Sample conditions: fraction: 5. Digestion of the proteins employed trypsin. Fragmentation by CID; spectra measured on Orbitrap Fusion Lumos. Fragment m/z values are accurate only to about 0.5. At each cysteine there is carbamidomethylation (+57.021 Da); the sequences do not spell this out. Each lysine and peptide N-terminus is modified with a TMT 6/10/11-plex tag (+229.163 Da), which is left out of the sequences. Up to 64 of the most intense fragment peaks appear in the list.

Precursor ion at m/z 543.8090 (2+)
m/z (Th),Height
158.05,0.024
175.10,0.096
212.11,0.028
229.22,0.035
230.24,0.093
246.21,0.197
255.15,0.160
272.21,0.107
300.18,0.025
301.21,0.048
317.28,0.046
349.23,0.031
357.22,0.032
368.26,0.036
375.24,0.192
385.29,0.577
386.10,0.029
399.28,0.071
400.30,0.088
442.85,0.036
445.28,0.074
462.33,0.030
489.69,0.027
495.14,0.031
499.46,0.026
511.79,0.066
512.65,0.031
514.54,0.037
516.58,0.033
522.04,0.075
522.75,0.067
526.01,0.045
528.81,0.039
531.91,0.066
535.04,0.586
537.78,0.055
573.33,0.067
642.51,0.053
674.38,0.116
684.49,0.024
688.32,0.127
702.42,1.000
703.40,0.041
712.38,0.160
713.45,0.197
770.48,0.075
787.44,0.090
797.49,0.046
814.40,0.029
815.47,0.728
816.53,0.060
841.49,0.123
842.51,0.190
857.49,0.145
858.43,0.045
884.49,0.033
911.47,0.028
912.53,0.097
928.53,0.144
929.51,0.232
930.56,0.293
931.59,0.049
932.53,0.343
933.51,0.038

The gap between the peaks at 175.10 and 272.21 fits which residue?
Here the gap is 97.11, a match for proline (P) with its residue mass of 97.05.

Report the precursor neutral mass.
Mass (neutral) 1085.603 Da, computed as (m/z − 1.00728) × 2.

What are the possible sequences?
SQQELPR
Confidence: 99%
Other contenders: none

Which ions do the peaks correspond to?
158.05 → y1-NH3
175.10 → y1
255.15 → y2-NH3
272.21 → y2
317.28 → b1
368.26 → y3-NH3
385.29 → y3
386.10 → y3 iso1
445.28 → b2
535.04 → p-H2O^2
573.33 → b3
642.51 → y5
674.38 → a4
702.42 → b4
703.40 → b4 iso1
770.48 → y6
787.44 → a5
797.49 → b5-H2O
815.47 → b5
816.53 → b5 iso1
884.49 → a6
912.53 → b6

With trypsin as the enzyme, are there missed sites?
Count: 0.